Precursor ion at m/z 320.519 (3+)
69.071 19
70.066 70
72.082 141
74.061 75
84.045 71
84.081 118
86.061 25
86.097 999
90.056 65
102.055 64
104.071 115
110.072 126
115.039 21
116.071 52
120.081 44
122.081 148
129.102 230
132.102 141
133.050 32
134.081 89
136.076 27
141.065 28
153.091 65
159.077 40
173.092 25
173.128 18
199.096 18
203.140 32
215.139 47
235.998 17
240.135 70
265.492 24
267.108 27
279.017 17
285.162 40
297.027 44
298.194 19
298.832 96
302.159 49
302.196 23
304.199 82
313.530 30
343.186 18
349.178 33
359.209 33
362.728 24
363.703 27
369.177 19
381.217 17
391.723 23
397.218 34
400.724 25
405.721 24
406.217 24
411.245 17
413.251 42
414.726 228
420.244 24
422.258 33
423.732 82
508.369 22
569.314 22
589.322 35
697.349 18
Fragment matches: 132.102 y1, 203.140 y2, 589.322 y5, 359.209 y6++, 423.732 y7++, 414.726 b7++, 405.721 b7-H2O++, 406.217 b7-NH3++, 215.139 a2, 84.045 Imm-E-H2O, 84.081 Imm-K-NH3, 86.097 Imm-L/I, 102.055 Imm-E
Top candidate: LEKEEKAL (firm, 98%)
Modified residues: none; Calculated monoisotopic mass: 958.5335 Da; Intensity explained: 44%; Bonds covered: 5 of 7; Protein match: Cell cycle progression protein 1 (CCPG1, Q9ULG6); Species: Homo sapiens; Neutral mass: 958.535 Da; Order not fixed by the main ion series: E4-K6

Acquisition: Species of origin: Homo sapiens. Sample conditions: strain: HMy2.C1R transfected with HLA-B*40:02; material: B lymphoblastoid cells; extract: HLA class I-bound peptides (W6/32 immunoaffinity, acid elution). The samples were not digested with a protease. Which instrument and fragmentation? Q Exactive and HCD.